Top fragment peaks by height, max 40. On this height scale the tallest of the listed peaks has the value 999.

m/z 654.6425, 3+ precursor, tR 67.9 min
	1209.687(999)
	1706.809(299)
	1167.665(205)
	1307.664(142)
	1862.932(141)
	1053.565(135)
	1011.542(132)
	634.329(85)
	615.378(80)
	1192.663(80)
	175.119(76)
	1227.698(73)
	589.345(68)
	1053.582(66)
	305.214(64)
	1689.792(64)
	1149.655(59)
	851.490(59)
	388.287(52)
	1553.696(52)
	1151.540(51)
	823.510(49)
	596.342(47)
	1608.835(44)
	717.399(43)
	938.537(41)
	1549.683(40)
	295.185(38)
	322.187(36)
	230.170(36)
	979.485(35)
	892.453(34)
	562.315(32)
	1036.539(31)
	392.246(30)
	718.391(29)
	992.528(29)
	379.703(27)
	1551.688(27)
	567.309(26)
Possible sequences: {"[TMTpro]-FDEDDDK[TMTpro]S[Phospho]FR": "90%"}
Mods: a TMTpro tag on the N-terminus, a TMTpro tag on K7 and phosphorylation on S8 | Formula: C70[13C]14H127N16[15N]4O31P | Monoisotopic mass: 1960.9065 Da | Precursor mass error: -0.4 ppm | Explained intensity: 15% | Bonds covered: 4 of 9 | Taxon: Mus musculus | Observed mass: 1960.906 Da | Stretches of unproven order: F1-D2, E3-D4, D5-S8
Peak annotations: 175.119 (y1); 322.187 (y2); 1151.540 (y6); 567.309 (b2); 823.510 (y4-98); 938.537 (y5-98); 1053.565 (y6-98); 1689.792 (b9-98); 305.214 (tag ion)

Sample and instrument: Source organism: Mus musculus. Recorded for this sample: material: chondrocytes; extract: phosphopeptide enriched (Fe-NTA); fraction: 01. enzyme=trypsin. Spectra were acquired on Orbitrap Fusion Lumos.